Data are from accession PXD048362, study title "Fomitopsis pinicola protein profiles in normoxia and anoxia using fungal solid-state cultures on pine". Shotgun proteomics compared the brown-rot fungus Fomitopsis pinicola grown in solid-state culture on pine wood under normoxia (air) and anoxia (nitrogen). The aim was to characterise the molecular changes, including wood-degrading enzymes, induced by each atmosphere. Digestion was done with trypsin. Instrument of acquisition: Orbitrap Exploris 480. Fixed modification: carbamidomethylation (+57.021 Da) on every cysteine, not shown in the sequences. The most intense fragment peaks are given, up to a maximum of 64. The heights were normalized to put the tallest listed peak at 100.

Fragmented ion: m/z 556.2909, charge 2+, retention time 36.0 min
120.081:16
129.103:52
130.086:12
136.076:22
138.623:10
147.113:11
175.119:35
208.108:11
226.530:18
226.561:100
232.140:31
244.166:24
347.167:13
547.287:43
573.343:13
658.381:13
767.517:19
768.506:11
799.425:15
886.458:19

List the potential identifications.
1. QPSPELLDGR - 0.99

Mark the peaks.
175.119 y1
208.108 b2-H2O
232.140 y2
347.167 y3
547.287 prec-H2O++
573.343 y5
799.425 y7
886.458 y8

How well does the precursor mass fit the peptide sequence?
Calculated m/z 556.2907 implies an error of +0.3 ppm.

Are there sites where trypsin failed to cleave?
Missed sites: 0.

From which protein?
Acetyl-CoA synthetase-like protein (FOMPIDRAFT_1034414, S8FVW0, Fomitopsis schrenkii), residues 355 to 364.